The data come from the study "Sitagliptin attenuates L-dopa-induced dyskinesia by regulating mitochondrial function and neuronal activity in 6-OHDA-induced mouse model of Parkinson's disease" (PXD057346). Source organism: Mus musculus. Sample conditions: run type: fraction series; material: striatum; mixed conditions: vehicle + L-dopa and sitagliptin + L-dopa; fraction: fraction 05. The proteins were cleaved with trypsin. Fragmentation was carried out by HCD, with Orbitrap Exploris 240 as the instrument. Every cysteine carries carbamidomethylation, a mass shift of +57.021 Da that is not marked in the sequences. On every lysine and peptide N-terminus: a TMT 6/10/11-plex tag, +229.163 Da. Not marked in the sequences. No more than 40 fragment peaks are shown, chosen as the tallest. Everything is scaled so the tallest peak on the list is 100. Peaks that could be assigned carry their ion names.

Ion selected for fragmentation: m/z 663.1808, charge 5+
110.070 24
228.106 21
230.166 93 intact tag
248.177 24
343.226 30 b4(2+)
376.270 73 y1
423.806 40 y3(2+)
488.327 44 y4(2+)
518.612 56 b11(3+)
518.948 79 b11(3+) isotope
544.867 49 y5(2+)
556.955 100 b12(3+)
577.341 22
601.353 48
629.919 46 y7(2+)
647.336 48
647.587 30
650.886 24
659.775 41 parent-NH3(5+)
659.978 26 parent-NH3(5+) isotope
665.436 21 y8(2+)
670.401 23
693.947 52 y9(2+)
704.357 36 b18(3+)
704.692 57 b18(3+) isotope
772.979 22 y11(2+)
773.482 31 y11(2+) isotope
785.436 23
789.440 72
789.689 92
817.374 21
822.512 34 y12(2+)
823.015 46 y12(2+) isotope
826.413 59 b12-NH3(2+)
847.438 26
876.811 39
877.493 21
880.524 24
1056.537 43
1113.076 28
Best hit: IVSRPEELREDDVGTGAGLLEIKK, probability 99%
Modifications: only the fixed ones | Theoretical neutral mass: 3310.9069 Da | Matched intensity: 61% | Cleavages seen: 12 of 23 | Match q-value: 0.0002 | Source protein: T-complex protein 1 subunit gamma (Cct3, P80318) | Location: 331-354 | Protein's organism: Mus musculus | Measured neutral mass: 3310.868 Da